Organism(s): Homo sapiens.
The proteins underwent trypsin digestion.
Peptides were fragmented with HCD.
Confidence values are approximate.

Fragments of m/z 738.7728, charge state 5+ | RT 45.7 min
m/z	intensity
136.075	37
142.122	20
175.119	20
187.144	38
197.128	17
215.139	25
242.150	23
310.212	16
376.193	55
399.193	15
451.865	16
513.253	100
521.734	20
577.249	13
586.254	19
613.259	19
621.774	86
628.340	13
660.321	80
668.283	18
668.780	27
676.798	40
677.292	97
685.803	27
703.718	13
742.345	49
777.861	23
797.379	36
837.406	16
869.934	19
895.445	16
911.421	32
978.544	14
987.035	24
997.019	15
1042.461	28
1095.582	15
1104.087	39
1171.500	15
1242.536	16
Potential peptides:
* ITLQDKQNMVKRVSIMSYALQAEMNHFHSNR	fairly confident, 90%
Modifications: none | Chemical formula: C158H257N49O47S3 | Explained intensity: 83% | Order taken from the database: I1-T2, L3-S17, S29-N30
Interpreted peaks: Y immonium at 136.075, y1 at 175.119, a2 at 187.144, b2-H2O at 197.128, b2 at 215.139, internal-LQ at 242.150, b3-H2O at 310.212, y3 at 376.193, y6++ at 399.193, y4 at 513.253, y8++ at 521.734, y9-H2O++ at 577.249, y9++ at 586.254, y10-NH3++ at 613.259, y10++ at 621.774, y5 at 660.321, y11-H2O++ at 676.798, y11-NH3++ at 677.292, y11++ at 685.803, y12++ at 742.345, y13++ at 777.861, y6 at 797.379, y7 at 911.421, b17++ at 987.035, y8 at 1042.461, b19++ at 1104.087, y9 at 1171.500, y10 at 1242.536